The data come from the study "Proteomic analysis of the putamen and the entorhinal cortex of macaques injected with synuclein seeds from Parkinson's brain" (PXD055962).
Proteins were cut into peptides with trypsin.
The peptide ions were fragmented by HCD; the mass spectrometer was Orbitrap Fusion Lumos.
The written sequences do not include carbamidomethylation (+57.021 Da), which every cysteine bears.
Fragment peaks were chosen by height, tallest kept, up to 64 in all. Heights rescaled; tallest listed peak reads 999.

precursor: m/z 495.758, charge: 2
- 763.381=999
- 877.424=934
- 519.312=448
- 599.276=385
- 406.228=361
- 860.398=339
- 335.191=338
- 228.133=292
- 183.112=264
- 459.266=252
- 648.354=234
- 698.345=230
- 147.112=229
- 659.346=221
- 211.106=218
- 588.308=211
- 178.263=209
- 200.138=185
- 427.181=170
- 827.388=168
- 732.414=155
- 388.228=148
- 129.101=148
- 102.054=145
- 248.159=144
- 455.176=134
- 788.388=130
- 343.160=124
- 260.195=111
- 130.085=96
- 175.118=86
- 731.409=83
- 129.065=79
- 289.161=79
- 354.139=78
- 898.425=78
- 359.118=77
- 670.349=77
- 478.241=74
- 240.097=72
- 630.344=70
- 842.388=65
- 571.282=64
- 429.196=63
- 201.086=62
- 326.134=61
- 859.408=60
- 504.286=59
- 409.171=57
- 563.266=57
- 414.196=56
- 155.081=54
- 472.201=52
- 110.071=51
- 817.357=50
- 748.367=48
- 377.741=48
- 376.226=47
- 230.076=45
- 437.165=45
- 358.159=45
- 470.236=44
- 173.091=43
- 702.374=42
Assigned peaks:
147.11  y1
248.16  y2
335.19  y3
406.23  y4
519.31  y5
648.35  y6
763.38  y7
877.42  y8
228.13  b2
343.16  b3
472.20  b4
129.10  y1-H2O
130.09  y1-NH3
630.34  y6-H2O
859.41  y8-H2O
860.40  y8-NH3
211.11  b2-NH3
326.13  b3-NH3
455.18  b4-NH3
200.14  a2
230.08  int(ND)
358.16  int(DEL)
359.12  int(NDE)
429.20  int(DELA)
102.05  immonium E
Matches:
* LNDELASTK (prob. 0.99)
Modified residues: none; Formula: C41H71N11O17; Protein: B-cell receptor-associated protein (BCAP31, A0A096MR05); Residues: 153-161; Measured neutral mass: 989.501 Da